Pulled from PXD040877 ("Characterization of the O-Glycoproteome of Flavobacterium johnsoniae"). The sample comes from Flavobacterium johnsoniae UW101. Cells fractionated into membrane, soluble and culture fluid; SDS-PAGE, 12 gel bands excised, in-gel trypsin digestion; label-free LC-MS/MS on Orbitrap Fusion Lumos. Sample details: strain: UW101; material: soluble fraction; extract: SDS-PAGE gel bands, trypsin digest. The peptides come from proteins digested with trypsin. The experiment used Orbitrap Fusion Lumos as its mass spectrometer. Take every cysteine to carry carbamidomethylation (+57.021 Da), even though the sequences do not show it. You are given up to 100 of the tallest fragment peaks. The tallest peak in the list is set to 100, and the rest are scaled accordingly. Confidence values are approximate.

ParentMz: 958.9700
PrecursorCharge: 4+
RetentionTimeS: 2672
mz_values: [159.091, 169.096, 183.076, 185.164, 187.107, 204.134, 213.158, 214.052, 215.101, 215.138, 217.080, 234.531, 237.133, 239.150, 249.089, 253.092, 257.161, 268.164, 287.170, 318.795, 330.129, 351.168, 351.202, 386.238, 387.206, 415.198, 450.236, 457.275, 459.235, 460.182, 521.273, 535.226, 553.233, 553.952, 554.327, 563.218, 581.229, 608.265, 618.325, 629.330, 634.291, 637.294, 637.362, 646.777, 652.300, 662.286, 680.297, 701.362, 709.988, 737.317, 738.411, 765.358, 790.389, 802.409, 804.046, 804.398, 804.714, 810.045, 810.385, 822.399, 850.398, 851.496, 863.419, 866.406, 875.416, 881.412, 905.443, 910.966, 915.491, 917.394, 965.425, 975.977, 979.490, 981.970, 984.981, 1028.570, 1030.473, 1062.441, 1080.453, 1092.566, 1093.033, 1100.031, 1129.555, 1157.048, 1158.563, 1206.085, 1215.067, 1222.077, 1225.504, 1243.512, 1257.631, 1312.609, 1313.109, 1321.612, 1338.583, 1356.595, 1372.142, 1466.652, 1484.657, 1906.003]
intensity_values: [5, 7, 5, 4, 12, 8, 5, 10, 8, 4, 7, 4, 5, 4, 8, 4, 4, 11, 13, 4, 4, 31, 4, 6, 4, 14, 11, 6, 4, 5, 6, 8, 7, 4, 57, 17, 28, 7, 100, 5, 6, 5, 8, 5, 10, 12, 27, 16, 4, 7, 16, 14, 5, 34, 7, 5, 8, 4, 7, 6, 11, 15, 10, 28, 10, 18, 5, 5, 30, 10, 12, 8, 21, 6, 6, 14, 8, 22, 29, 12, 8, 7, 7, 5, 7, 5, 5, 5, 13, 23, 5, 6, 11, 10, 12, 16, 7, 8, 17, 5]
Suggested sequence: EAGADHVGLDDYLQKIKDGWTDVDVIITM(+15.99)PAVM(+15.99)GK [0.99]
PTMs: oxidation on M29 and oxidation on M33
Molecular formula: C168H266N42O56S2
Theoretical neutral mass: 3831.8699 Da
Share of listed intensity explained: 78%
Backbone bonds with an ion: 23 of 34
Protein: Large ribosomal subunit protein uL1 (rplA, A5FIJ0)
Protein positions: 89-123
Species: Flavobacterium johnsoniae
Precursor neutral mass: 3831.851 Da
Stretches of unproven order: E1-H6, K15-I16, K17-D18, G19-T21, V23-D24, G34-K35
Peak labels: y6 at 618.33, y6-CH4SO at 554.33, y15-H2O++ at 802.41, y3 at 351.17, y9-CH4SO at 915.49, b11 at 1080.45, b6 at 581.23, y8 at 866.41, b7 at 680.30, b12 at 1243.51, b11-H2O at 1062.44, y9 at 979.49, b24+++ at 881.41, b6-H2O at 563.22, b14 at 1484.66, y7-CH4SO at 701.36, b13 at 1356.60, internal M(+15.99)PAV at 415.20, y10-CH4SO at 1028.57, y7 at 765.36, y3-CH4SO at 287.17, b12-H2O at 1225.50, b10 at 965.43, b13-H2O at 1338.58, b7-H2O at 662.29, y2-NH3 at 187.11, y10 at 1092.57, b9 at 850.40, b24-NH3++ at 1313.11, internal PAV at 268.16, y4 at 450.24, b24++ at 1321.61, a7 at 652.30, b16++ at 863.42, b14-H2O at 1466.65, y2 at 204.13, internal TM(+15.99) at 249.09, internal DV at 215.10, b18-H2O++ at 975.98, b8 at 737.32, b22+++ isotope at 810.39, internal TD at 217.08, a6 at 553.23, internal PA at 169.10, y5 at 521.27, y5-CH4SO at 457.28, b18++ at 984.98, b24-H2O++ at 1312.61, y4-CH4SO at 386.24, immonium W at 159.09, b21++ at 1157.05, internal VI at 213.16, internal HV at 237.13, internal DGWT at 460.18, b2-H2O at 183.08, internal DVD at 330.13, b22+++ at 810.05, internal QK at 257.16, internal DH at 253.09, internal VI-CO at 185.16, internal IT at 215.14